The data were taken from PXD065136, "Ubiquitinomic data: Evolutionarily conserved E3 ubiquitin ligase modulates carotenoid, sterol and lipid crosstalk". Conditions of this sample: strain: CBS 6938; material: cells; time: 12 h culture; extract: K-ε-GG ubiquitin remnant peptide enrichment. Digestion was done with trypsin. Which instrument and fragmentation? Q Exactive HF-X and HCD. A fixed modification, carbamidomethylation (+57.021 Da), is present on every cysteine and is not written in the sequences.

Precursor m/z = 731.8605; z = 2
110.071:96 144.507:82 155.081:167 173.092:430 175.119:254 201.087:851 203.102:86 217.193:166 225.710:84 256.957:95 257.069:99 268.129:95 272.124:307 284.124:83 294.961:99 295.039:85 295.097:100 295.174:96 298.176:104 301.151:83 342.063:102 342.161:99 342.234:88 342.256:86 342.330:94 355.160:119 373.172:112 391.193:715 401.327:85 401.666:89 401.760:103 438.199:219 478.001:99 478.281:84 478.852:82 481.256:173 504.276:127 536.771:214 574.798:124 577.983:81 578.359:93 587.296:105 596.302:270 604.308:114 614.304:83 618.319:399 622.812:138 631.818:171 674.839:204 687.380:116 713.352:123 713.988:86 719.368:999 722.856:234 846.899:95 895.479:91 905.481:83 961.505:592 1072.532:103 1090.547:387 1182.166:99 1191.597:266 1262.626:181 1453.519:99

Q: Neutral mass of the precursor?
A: Taking the proton mass 1.00728 off the m/z and then multiplying by 2 gives 1461.706 Da.

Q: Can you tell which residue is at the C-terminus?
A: R, arginine.

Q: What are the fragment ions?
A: 175.119 y1 +R; 391.193 y3 +SE; 504.276 y4 +I; 618.319 y5 +N; 719.368 y6 +T; 961.505 y7 +K(gg); 481.256 y7++; 1090.547 y8 +E; 1191.597 y9 +T; 596.302 y9++; 1262.626 y10 +A; 631.818 y10++; 201.087 b2 +AE; 272.124 b3 +A; 373.172 b4 +T; 1072.532 b9; 536.771 b9++; 587.296 y9-H2O++; 622.812 y10-H2O++; 355.160 b4-H2O; 173.092 a2; 722.856 prec-H2O++

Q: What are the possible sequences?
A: AEATEK(gg)TNISER
Confidence in the match: 99%

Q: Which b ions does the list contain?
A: b2, b3, b4 and b9.

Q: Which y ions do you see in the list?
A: y1, y3, y4, y5, y6, y7, y8, y9 and y10.